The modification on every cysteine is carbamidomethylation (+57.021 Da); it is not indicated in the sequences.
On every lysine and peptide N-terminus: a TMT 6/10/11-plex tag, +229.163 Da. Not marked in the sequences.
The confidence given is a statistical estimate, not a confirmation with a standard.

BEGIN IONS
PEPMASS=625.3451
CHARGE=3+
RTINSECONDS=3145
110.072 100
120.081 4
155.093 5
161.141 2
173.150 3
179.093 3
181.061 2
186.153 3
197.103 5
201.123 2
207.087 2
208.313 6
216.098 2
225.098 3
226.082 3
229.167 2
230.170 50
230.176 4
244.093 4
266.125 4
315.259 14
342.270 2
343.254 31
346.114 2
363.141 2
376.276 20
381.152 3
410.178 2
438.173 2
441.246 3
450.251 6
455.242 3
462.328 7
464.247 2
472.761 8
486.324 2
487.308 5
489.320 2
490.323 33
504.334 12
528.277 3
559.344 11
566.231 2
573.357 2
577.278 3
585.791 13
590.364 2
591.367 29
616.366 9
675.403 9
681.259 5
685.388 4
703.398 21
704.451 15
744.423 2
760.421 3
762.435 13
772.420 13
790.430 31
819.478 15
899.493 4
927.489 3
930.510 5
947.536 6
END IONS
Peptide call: IFS[Dehydrated]GSSHQDLSQK
Match probability: 0.80
Not ruled out: IFSGS[Dehydrated]SHQDLSQK, probability 0.05
The site of the modification is ambiguous.
Observed mass: 1873.013 Da
Ion assignments (top candidate): 110.072 immonium H; 230.170 cleaved tag; 490.323 b2; 343.254 b1; 790.430 b6; 591.367 y3; 703.398 b5; 376.276 y1; 819.478 y5; 704.451 y4; 315.259 a1; 585.791 b9²⁺; 762.435 a6; 772.420 b6-H2O; 504.334 y2; 559.344 b3; 675.403 a5; 616.366 b4; 462.328 a2; 947.536 y6; 487.308 y2-NH3; 930.510 y6-NH3; 197.103 int(SH-CO); 266.125 int(HQ); 899.493 a7; 685.388 b5-H2O; 120.081 immonium F; 244.093 int(QD); 577.278 b9-NH3²⁺; 528.277 b8²⁺; 927.489 b7; 225.098 int(SH); 455.242 b7-H2O²⁺; 381.152 int(HQD); 201.123 int(LS); 573.357 y3-H2O; 207.087 int(SH-H2O); 216.098 int(SQ); 464.247 b7²⁺; 486.324 y2-H2O

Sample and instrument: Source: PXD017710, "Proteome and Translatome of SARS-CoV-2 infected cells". Taxon: Homo sapiens. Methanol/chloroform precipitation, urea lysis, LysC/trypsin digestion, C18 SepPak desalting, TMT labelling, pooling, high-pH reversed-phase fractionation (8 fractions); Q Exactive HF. Recorded for this sample: run type: fraction series; material: cells; fraction: 8. Proteins were cut into peptides with trypsin. Instrument: Q Exactive HF (fragmentation by HCD).